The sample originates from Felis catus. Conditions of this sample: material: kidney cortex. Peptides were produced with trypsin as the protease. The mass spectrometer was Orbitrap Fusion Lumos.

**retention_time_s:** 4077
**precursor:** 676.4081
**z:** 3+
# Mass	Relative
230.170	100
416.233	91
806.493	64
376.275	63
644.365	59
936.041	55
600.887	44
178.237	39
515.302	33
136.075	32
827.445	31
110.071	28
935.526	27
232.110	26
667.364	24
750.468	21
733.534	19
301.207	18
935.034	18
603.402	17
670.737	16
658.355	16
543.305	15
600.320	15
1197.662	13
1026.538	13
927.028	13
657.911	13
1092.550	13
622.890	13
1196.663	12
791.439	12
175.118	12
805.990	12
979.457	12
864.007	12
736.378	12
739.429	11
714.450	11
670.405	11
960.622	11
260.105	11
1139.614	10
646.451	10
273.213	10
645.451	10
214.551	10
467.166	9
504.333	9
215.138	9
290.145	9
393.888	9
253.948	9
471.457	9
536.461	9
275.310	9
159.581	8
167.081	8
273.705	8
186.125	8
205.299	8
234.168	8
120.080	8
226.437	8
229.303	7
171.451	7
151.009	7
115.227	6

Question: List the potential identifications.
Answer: (tmt)-ADPSLNPEQLK(tmt)K(tmt), probability 0.99

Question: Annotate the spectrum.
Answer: intact tag (230.170), a1 (273.213), b1 (301.207), y1 (376.275), b2 (416.233), b4 (600.320), y6^2 (600.887), y7^2 (657.911), precursor-H2O^3 (670.405), precursor-NH3^3 (670.737), y8^2 (714.450), y2 (733.534), y10^2 (806.493), b6 (827.445), y11^2 (864.007)